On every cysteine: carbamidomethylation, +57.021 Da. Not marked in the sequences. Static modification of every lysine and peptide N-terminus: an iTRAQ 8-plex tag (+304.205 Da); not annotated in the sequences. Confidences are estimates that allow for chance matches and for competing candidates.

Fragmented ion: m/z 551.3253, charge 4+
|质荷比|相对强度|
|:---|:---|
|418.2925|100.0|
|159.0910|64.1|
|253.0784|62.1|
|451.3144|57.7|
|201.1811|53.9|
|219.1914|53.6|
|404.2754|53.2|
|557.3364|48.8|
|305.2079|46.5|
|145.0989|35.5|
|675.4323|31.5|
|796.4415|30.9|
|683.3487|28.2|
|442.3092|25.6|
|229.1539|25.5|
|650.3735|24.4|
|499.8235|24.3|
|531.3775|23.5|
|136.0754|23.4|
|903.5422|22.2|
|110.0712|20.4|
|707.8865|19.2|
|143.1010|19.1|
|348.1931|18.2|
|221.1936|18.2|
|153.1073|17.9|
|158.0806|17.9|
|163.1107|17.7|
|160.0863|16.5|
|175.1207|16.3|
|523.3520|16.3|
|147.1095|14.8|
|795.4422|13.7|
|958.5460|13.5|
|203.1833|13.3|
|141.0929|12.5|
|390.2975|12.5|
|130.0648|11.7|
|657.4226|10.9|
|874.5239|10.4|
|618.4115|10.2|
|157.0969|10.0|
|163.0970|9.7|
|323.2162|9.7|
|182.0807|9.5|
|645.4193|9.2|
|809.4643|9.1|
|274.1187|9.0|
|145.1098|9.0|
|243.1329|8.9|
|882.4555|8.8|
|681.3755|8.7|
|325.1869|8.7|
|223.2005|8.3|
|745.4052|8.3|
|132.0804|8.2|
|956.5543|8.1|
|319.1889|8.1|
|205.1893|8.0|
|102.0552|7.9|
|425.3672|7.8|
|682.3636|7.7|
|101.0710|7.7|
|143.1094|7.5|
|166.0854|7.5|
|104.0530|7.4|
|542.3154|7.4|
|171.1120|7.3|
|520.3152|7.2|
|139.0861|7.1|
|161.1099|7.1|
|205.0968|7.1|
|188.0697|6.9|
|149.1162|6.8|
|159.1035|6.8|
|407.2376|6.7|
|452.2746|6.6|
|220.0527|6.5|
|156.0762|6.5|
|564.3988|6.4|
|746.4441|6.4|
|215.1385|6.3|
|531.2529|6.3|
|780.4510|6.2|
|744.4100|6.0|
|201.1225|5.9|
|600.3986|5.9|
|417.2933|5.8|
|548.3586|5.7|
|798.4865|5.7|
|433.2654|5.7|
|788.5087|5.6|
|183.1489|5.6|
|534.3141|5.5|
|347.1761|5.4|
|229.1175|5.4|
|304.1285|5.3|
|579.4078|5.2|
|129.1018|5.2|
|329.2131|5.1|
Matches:
1. LLSGLDWDDKK 0.99
Modified residues: only the fixed ones
Elemental formula: C79[13C]21H164N23[15N]3O28
Theoretical neutral mass: 2201.2824 Da
Error: -4.7 ppm
Matched intensity: 34%
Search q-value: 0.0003
Source protein: Beta-1,3-glucan-binding protein (P81182)
Protein positions: 922-932
Order taken from the database: none
Annotation: 451.3144 y1; 442.3092 y2++; 499.8235 y3++; 557.3364 y4++; 650.3735 y5++; 707.8865 y6++; 418.2925 b1; 531.3775 b2; 618.4115 b3; 675.4323 b4; 788.5087 b5; 903.5422 b6; 600.3986 b3-H2O; 657.4226 b4-H2O; 390.2975 a1; 159.0910 W immonium; 305.2079 cleaved tag

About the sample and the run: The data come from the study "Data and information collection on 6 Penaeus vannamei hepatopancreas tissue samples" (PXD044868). Derived from Penaeus vannamei. Enzyme used for proteolysis: trypsin. Instrument | Q Exactive HF.